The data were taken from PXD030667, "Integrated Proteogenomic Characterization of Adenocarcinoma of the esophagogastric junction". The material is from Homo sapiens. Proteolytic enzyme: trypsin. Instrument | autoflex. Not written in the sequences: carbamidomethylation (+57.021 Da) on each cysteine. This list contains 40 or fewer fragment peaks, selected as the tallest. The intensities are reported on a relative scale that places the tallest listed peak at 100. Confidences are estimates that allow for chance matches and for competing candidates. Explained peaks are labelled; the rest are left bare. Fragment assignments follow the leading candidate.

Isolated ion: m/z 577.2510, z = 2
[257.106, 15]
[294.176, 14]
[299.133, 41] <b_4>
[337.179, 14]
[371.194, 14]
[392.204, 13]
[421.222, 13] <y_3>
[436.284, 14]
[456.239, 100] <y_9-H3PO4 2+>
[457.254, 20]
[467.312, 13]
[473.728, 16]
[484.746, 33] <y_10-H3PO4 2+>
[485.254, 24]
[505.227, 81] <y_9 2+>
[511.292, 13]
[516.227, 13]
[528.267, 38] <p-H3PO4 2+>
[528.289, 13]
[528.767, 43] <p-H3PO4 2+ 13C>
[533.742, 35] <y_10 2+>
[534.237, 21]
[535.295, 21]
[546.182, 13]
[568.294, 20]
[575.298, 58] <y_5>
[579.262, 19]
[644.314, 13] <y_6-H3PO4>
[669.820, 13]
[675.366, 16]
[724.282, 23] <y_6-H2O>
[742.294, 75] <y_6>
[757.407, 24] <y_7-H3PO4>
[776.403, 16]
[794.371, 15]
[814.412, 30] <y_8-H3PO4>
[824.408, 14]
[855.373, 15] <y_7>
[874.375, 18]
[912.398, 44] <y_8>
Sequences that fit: {"SGPGLS(ph)PGM(ox)VR": "highly likely, 95%"}
Elemental formula: C44H77N14O18PS
Calculated monoisotopic mass: 1152.4999 Da
Precursor error: -10.8 ppm
Bond coverage: 7 of 10
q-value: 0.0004
Organism: Homo sapiens
Cleavage: one end was not made by the enzyme
Residues whose order the peaks leave open: P7-G8, M9-R11